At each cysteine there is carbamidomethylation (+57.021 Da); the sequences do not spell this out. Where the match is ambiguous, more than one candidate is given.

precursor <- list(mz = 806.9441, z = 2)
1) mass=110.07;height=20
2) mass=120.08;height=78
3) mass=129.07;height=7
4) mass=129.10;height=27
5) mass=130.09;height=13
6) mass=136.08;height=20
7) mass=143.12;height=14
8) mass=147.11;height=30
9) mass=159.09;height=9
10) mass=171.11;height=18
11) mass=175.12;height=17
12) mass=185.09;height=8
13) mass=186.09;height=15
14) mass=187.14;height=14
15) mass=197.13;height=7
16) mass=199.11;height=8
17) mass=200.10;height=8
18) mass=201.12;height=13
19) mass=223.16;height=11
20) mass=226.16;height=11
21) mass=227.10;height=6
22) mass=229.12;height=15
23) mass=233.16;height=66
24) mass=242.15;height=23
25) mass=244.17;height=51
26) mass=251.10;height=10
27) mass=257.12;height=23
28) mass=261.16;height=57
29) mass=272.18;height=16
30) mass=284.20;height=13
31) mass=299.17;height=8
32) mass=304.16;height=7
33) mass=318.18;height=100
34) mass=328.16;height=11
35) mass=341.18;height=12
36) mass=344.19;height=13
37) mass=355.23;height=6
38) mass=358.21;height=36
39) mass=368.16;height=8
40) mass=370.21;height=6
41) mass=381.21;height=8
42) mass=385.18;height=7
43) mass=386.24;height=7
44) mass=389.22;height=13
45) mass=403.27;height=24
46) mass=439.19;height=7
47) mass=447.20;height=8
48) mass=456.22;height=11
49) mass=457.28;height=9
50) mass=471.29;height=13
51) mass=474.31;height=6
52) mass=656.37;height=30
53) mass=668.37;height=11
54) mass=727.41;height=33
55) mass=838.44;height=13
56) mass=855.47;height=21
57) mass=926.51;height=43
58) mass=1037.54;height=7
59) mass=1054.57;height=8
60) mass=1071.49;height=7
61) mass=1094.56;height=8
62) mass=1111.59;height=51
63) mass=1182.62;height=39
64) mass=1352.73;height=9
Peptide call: FLGLAGQAQAGQINPK
Confidence: confident
Elemental formula: C72H117N21O21
Error: +0.2 ppm
Intensity explained: 75%
Bonds covered: 13 of 15
Observed mass: 1611.874 Da
Peak identities:
1) mass=110.07;height=20 = n/a
2) mass=120.08;height=78 = immonium F
3) mass=129.07;height=7 = int. AG
4) mass=129.10;height=27 = y1-H2O
5) mass=130.09;height=13 = y1-NH3
6) mass=136.08;height=20 = n/a
7) mass=143.12;height=14 = int. LG-CO
8) mass=147.11;height=30 = y1
9) mass=159.09;height=9 = n/a
10) mass=171.11;height=18 = int. LG
11) mass=175.12;height=17 = n/a
12) mass=185.09;height=8 = n/a
13) mass=186.09;height=15 = int. GQ
14) mass=187.14;height=14 = n/a
15) mass=197.13;height=7 = n/a
16) mass=199.11;height=8 = n/a
17) mass=200.10;height=8 = int. QA
18) mass=201.12;height=13 = n/a
19) mass=223.16;height=11 = n/a
20) mass=226.16;height=11 = y2-H2O
21) mass=227.10;height=6 = n/a
22) mass=229.12;height=15 = n/a
23) mass=233.16;height=66 = a2
24) mass=242.15;height=23 = int. QI
25) mass=244.17;height=51 = y2
26) mass=251.10;height=10 = n/a
27) mass=257.12;height=23 = int. AGQ
28) mass=261.16;height=57 = b2
29) mass=272.18;height=16 = n/a
30) mass=284.20;height=13 = int. LGL
31) mass=299.17;height=8 = int. GQI
32) mass=304.16;height=7 = n/a
33) mass=318.18;height=100 = b3
34) mass=328.16;height=11 = int. QAQ
35) mass=341.18;height=12 = y3-NH3
36) mass=344.19;height=13 = n/a
37) mass=355.23;height=6 = int. LGLA
38) mass=358.21;height=36 = y3
39) mass=368.16;height=8 = n/a
40) mass=370.21;height=6 = int. LAGQ
41) mass=381.21;height=8 = n/a
42) mass=385.18;height=7 = int. GQAQ
43) mass=386.24;height=7 = n/a
44) mass=389.22;height=13 = n/a
45) mass=403.27;height=24 = n/a
46) mass=439.19;height=7 = n/a
47) mass=447.20;height=8 = n/a
48) mass=456.22;height=11 = n/a
49) mass=457.28;height=9 = n/a
50) mass=471.29;height=13 = y4
51) mass=474.31;height=6 = n/a
52) mass=656.37;height=30 = y6
53) mass=668.37;height=11 = n/a
54) mass=727.41;height=33 = y7
55) mass=838.44;height=13 = y8-NH3
56) mass=855.47;height=21 = y8
57) mass=926.51;height=43 = y9
58) mass=1037.54;height=7 = y10-NH3
59) mass=1054.57;height=8 = y10
60) mass=1071.49;height=7 = n/a
61) mass=1094.56;height=8 = y11-NH3
62) mass=1111.59;height=51 = y11
63) mass=1182.62;height=39 = y12
64) mass=1352.73;height=9 = y14

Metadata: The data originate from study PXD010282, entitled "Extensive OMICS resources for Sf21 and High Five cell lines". The study covers Spodoptera frugiperda and Trichoplusia ni. The sample: strain: Sf21; material: cells; extract: tryptic peptides, high pH reversed-phase prefractionated; method: MaxQuant Andromeda peak list, HCD FTMS. enzyme=trypsin. These are deconvoluted peaks, so an ion of higher charge, the precursor included, can appear at its 1+ m/z.